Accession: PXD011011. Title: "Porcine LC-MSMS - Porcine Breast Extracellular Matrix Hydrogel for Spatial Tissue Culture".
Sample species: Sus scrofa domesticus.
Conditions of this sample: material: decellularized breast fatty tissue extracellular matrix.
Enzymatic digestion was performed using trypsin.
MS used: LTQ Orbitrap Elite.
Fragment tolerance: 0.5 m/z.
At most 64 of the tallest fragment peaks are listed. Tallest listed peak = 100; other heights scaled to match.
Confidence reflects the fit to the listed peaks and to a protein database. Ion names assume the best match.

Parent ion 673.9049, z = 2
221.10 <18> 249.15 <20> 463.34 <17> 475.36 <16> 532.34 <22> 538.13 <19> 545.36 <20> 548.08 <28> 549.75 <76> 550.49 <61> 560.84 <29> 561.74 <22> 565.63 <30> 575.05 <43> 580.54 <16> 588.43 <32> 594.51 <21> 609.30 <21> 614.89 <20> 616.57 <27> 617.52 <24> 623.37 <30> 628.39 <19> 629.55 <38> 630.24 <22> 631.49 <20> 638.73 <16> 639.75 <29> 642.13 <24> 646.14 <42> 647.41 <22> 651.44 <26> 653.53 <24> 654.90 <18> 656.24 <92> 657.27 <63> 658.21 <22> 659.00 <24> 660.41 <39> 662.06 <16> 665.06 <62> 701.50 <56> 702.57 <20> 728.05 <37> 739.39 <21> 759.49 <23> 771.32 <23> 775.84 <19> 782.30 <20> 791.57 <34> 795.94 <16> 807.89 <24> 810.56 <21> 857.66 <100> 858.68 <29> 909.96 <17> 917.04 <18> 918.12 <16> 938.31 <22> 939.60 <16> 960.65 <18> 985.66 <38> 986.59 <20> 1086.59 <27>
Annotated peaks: -
Peptide: no reliable match
Measured neutral mass: 1345.795 Da